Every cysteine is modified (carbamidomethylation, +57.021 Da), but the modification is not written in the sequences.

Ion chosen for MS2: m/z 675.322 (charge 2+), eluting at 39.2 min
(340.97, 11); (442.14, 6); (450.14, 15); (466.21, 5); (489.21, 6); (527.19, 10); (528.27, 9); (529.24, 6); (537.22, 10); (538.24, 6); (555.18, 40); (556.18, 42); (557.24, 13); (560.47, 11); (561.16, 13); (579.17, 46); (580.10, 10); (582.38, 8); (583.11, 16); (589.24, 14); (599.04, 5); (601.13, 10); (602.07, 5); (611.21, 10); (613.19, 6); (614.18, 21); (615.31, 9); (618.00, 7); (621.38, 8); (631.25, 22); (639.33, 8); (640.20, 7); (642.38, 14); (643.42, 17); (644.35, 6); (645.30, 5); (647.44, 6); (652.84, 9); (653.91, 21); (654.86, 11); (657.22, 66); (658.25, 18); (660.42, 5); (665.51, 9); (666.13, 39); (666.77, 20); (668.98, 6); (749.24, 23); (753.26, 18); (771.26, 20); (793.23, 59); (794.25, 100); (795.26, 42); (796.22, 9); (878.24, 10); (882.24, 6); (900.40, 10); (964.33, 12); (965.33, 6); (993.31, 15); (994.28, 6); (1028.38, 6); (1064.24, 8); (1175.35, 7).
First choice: ATLADEAVEQM[Oxidation]R (prob. 0.99)
Molecular formula: C54H92N16O22S; Calculated mass: 1348.6293 Da; Explained intensity: 29%; Protein match: Diaminopropionate ammonia-lyase (ygeX, P66901); Residues: 207-218; Taxon: Escherichia coli; Neutral mass: 1348.629 Da; Cleavage: one end was not made by the enzyme; Order taken from the database: A1-T2, A7-V8
Peak labels: {"450.14": "y3", "561.16": "y4-H2O", "579.17": "y4", "580.10": "y4 M+1", "583.11": "b6-H2O", "589.24": "y10^2", "601.13": "b6", "602.07": "b6 M+1", "666.13": "p-H2O^2", "749.24": "y6", "753.26": "b8-H2O", "771.26": "b8", "878.24": "y7", "882.24": "b9-H2O", "900.40": "b9", "993.31": "y8", "994.28": "y8 M+1", "1028.38": "b10", "1064.24": "y9", "1175.35": "b11"}

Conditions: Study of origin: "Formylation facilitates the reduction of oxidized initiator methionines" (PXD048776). The sample was sourced from Escherichia coli. Recorded for this sample: method: C18 nanoLC, Orbitrap Fusion Lumos, positive mode, DDA CID. Proteins were subjected to digestion with trypsin. Precursor fragmentation: CID. Expect fragment mass errors of up to 0.5 m/z.